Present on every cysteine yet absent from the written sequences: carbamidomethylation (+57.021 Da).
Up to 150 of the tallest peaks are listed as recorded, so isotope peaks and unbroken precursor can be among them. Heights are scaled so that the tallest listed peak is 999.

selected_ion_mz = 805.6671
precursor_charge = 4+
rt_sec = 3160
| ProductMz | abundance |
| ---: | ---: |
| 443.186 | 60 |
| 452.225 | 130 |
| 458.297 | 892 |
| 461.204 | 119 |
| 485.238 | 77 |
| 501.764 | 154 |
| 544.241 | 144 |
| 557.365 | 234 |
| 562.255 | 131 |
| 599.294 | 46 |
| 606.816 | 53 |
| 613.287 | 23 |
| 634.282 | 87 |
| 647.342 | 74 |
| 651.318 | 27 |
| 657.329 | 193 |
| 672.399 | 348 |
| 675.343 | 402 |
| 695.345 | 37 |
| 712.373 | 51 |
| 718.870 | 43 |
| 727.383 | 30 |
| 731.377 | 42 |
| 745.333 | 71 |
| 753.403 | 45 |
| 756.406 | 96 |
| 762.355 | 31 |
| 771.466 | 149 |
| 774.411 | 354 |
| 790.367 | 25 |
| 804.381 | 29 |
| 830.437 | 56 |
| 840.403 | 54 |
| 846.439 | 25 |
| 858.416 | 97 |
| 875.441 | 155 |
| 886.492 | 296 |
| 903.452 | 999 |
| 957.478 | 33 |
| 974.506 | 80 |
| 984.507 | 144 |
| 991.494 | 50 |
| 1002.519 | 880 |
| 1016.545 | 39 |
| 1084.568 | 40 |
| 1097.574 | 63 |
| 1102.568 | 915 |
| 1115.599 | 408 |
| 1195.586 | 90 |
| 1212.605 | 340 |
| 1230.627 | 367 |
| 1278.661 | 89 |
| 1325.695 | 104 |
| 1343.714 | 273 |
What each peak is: 458.30 y4, 557.37 y5, 672.40 y6, 771.47 y7, 886.49 y8, 1102.57 y10, 1230.63 y11, 1343.71 y12, 461.20 b4, 562.26 b5, 675.34 b6, 774.41 b7, 903.45 b8, 1002.52 b9, 1115.60 b10, 1278.66 b11, 1084.57 y10-H2O, 1212.61 y11-H2O, 606.82 y11-H2O++, 1325.70 y12-H2O, 727.38 y13-H2O++, 544.24 b5-H2O, 657.33 b6-H2O, 756.41 b7-H2O, 984.51 b9-H2O, 647.34 a6, 485.24 int INEQ
Sequence: PFSETLVEVLYNINEQLQTDDVDVPLTK - 99%
Calculated monoisotopic mass: 3218.6235 Da
Error: +4.9 ppm
Explained intensity: 83%
Cleavages seen: 16 of 27
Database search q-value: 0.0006
Measured neutral mass: 3218.639 Da
Stretches of unproven order: P1-E4, N12-Q16, T19-D20, P25-K28

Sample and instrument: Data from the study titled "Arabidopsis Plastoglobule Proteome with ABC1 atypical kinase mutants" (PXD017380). The sample was obtained from Arabidopsis thaliana. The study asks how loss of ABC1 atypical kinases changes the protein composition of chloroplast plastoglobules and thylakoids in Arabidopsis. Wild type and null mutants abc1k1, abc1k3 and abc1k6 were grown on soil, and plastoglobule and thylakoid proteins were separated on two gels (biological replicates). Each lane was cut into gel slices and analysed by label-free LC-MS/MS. Recorded for this sample: strain: Col-0; time: 2.5 weeks growth; medium: soil, 16 hour photoperiod. Protease used: trypsin. The data come from Q Exactive.